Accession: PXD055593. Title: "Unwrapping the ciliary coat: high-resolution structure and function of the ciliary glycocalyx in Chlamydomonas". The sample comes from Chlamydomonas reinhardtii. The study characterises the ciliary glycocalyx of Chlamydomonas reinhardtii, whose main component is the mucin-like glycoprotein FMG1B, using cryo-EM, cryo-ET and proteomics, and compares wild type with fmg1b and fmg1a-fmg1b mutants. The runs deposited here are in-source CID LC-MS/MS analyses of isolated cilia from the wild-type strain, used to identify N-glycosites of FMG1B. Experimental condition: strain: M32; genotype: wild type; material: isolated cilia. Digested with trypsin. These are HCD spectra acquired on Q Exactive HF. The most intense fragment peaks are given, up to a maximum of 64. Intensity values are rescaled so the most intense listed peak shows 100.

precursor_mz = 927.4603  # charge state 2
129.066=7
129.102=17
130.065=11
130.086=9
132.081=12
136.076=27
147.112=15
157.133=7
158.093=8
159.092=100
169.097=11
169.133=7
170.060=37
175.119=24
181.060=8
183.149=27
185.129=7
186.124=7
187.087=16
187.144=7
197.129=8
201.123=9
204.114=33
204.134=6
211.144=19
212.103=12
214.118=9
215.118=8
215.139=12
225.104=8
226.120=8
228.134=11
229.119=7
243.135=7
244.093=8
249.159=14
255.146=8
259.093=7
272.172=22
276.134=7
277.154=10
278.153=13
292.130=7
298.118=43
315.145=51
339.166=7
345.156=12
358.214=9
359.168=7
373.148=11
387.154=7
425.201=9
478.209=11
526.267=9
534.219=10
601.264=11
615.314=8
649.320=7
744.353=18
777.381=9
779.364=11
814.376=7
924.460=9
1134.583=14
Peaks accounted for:
y1: 147.112
y2: 278.153
y5: 649.320
y7: 777.381
y8: 924.460
b2: 315.145
b3: 478.209
y1-H2O: 129.102
y1-NH3: 130.086
b2-NH3: 298.118
internal-FGA: 276.134
internal-PIF: 358.214
internal-GAEE: 387.154
internal-PIFGAE: 615.314
imm(Y): 136.076
imm(W): 159.092
Potential peptides:
#1 WQYLEPIFGAEEIMK	confident
PTMs: none
Formula: C88H128N18O24S
Error: -0.5 ppm
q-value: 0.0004
Source protein: Dynein axonemal heavy chain 7 (CHLRE_02g141606v5, A0A2K3E486)
Taxon: Chlamydomonas reinhardtii
Neutral mass: 1852.906 Da
Residues the ladder does not order: W1-Q2, L4-I7, G9-A10, E11-I13